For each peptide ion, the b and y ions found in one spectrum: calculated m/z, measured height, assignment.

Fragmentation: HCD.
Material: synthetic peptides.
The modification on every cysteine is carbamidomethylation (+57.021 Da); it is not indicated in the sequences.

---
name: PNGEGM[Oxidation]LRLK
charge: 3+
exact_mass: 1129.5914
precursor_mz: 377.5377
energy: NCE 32
peaks:
  147.113: 61  # y1
  212.103: 54  # b2
  260.197: 33  # y2
  265.195: 6  # y4(2+)
  269.124: 24  # b3
  338.712: 9  # y5(2+)
  367.223: 39  # y6(2+)
  398.167: 7  # b4
  416.298: 59  # y3
  431.744: 6  # y7(2+)
  436.208: 9  # b8(2+)
  455.188: 11  # b5
  460.255: 44  # y8(2+)
  517.277: 20  # y9(2+)
  529.382: 100  # y4
  676.417: 15  # y5
  733.439: 94  # y6
  862.482: 17  # y7
  919.503: 19  # y8

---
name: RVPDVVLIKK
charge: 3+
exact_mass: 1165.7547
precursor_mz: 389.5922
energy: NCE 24
peaks:
  147.113: 4  # y1
  234.632: 1  # b4(2+)
  251.192: 11  # y4(2+)
  256.177: 5  # b2
  275.208: 13  # y2
  284.166: 2  # b5(2+)
  300.726: 18  # y5(2+)
  333.700: 4  # b6(2+)
  350.260: 9  # y6(2+)
  388.292: 26  # y3
  456.300: 1  # y8(2+)
  468.257: 77  # b4
  501.376: 81  # y4
  567.325: 100  # b5
  600.444: 31  # y5
  666.393: 27  # b6
  699.513: 2  # y6
  779.477: 4  # b7
  892.561: 2  # b8

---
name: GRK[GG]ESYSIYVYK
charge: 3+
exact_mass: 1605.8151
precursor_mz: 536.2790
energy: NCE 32
peaks:
  147.113: 31  # y1
  214.130: 6  # b2
  286.658: 4  # y4(2+)
  293.159: 5  # b4(2+)
  310.176: 100  # y2
  336.675: 5  # b5(2+)
  343.200: 1  # y5(2+)
  409.245: 38  # y3
  418.206: 5  # b6(2+)
  456.268: 3  # b3
  461.723: 7  # b7(2+)
  468.247: 1  # y7(2+)
  518.265: 4  # b8(2+)
  572.308: 89  # y4
  585.310: 20  # b4
  599.796: 2  # b9(2+)
  672.342: 24  # b5
  685.392: 33  # y5
  772.424: 71  # y6
  775.404: 5  # y11(2+)
  835.406: 11  # b6
  922.438: 14  # b7
  935.487: 11  # y7
  1022.519: 6  # y8
  1035.522: 4  # b8
  1198.585: 2  # b9

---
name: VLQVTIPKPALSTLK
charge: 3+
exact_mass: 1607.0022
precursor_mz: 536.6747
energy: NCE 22
peaks:
  213.160: 22  # b2
  341.218: 8  # b3
  365.229: 2  # y7(2+)
  440.287: 2  # b4
  477.803: 7  # y9(2+)
  534.345: 4  # y10(2+)
  584.869: 12  # y11(2+)
  634.403: 26  # y12(2+)
  698.432: 100  # y13(2+)
  729.451: 3  # y7
  754.974: 18  # y14(2+)
  954.598: 3  # y9

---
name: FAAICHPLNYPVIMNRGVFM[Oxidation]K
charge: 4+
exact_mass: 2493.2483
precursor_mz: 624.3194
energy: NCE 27
peaks:
  147.113: 3  # y1
  219.113: 35  # b2
  290.150: 9  # b3
  294.148: 1  # y2
  436.570: 4  # y11(3+)
  441.217: 3  # y3
  556.291: 4  # y9(2+)
  597.307: 1  # y5
  598.985: 4  # y15(3+)
  605.825: 3  # y10(2+)
  644.671: 6  # y16(3+)
  654.352: 17  # y11(2+)
  692.348: 4  # b12(2+)
  698.014: 13  # y17(3+)
  700.324: 3  # b6
  735.709: 17  # y18(3+)
  735.883: 3  # y12(2+)
  759.388: 100  # y19(3+)
  783.067: 39  # y20(3+)
  783.388: 72  # b20(3+)
  792.905: 4  # y13(2+)
  849.447: 4  # y14(2+)
  897.973: 32  # y15(2+)
  966.503: 6  # y16(2+)
  998.491: 3  # y8
  1024.503: 3  # b9
  1111.575: 3  # y9
  1307.696: 1  # y11

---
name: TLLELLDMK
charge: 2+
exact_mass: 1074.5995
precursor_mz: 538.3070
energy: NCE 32
peaks:
  147.113: 6  # y1
  215.139: 76  # b2
  278.153: 33  # y2
  328.223: 7  # b3
  393.180: 22  # y3
  431.241: 2  # y7(2+)
  457.266: 4  # b4
  506.264: 17  # y4
  570.350: 1  # b5
  619.348: 32  # y5
  748.391: 39  # y6
  861.475: 100  # y7
  974.559: 3  # y8

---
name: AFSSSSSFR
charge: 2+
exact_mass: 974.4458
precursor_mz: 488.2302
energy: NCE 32
peaks:
  175.119: 9  # y1
  219.113: 23  # b2
  306.145: 3  # b3
  322.187: 2  # y2
  409.219: 5  # y3
  496.251: 13  # y4
  583.283: 25  # y5
  670.315: 25  # y6
  757.348: 100  # y7
  904.416: 3  # y8

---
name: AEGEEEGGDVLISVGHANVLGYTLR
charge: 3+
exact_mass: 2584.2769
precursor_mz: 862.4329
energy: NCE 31
peaks:
  175.119: 9  # y1
  201.087: 41  # b2
  258.108: 29  # b3
  288.203: 2  # y2
  387.151: 14  # b4
  389.251: 7  # y3
  516.194: 7  # b5
  552.314: 3  # y4
  572.317: 13  # y10(2+)
  600.828: 16  # y11(2+)
  609.336: 21  # y5
  645.236: 2  # b6
  650.362: 7  # y12(2+)
  693.878: 36  # y13(2+)
  722.420: 20  # y6
  750.420: 28  # y14(2+)
  806.962: 42  # y15(2+)
  821.488: 9  # y7
  856.496: 25  # y16(2+)
  874.306: 3  # b9
  914.010: 11  # y17(2+)
  935.531: 25  # y8
  942.521: 25  # y18(2+)
  971.031: 100  # y19(2+)
  973.375: 2  # b10
  1006.568: 35  # y9
  1035.553: 52  # y20(2+)
  1100.074: 42  # y21(2+)
  1143.627: 23  # y10
  1164.595: 6  # y22(2+)
  1193.106: 27  # y23(2+)
  1200.648: 75  # y11
  1299.717: 24  # y12
  1386.749: 81  # y13
  1499.833: 25  # y14
  1612.917: 10  # y15